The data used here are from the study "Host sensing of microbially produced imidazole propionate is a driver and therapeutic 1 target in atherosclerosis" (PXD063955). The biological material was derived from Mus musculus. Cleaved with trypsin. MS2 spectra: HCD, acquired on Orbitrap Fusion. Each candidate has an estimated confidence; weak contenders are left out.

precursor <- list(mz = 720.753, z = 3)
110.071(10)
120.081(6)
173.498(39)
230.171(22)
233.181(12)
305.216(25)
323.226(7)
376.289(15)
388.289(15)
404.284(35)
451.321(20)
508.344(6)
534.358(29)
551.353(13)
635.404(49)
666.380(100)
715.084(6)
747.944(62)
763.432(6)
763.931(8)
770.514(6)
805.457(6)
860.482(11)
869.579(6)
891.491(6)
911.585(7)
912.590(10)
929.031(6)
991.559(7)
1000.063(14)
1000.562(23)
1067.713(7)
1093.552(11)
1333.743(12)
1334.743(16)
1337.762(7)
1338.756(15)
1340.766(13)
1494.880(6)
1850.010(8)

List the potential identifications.
  (tmtpro)-VFDPQSDK(tmtpro)PSK(tmtpro) [near certain]

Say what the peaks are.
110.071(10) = unassigned
120.081(6) = imm(F)
173.498(39) = unassigned
230.171(22) = unassigned
233.181(12) = unassigned
305.216(25) = cleaved tag
323.226(7) = unassigned
376.289(15) = a1+
388.289(15) = unassigned
404.284(35) = b1+
451.321(20) = y1+
508.344(6) = unassigned
534.358(29) = y4++
551.353(13) = b2+
635.404(49) = y3+
666.380(100) = b3+
715.084(6) = prec-NH3+++
747.944(62) = y8++
763.432(6) = b4+
763.931(8) = unassigned
770.514(6) = unassigned
805.457(6) = y9++
860.482(11) = int(PQSDK(tmtpro))
869.579(6) = unassigned
891.491(6) = b5+
911.585(7) = unassigned
912.590(10) = unassigned
929.031(6) = unassigned
991.559(7) = unassigned
1000.063(14) = unassigned
1000.562(23) = unassigned
1067.713(7) = y4+
1093.552(11) = b7+
1333.743(12) = unassigned
1334.743(16) = unassigned
1337.762(7) = unassigned
1338.756(15) = unassigned
1340.766(13) = unassigned
1494.880(6) = y8+
1850.010(8) = unassigned

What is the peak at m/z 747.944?
The peak at m/z 747.944 is the ion y8++, which here means the last 8 residues (PQSDKPSK), charge 2+.

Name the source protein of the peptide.
Actin-related protein 2/3 complex subunit 3 (Arpc3, Q9JM76), residues 148 to 158.

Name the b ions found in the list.
b1, b2, b3, b4, b5 and b7.

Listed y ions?
y1, y3, y4, y8 and y9.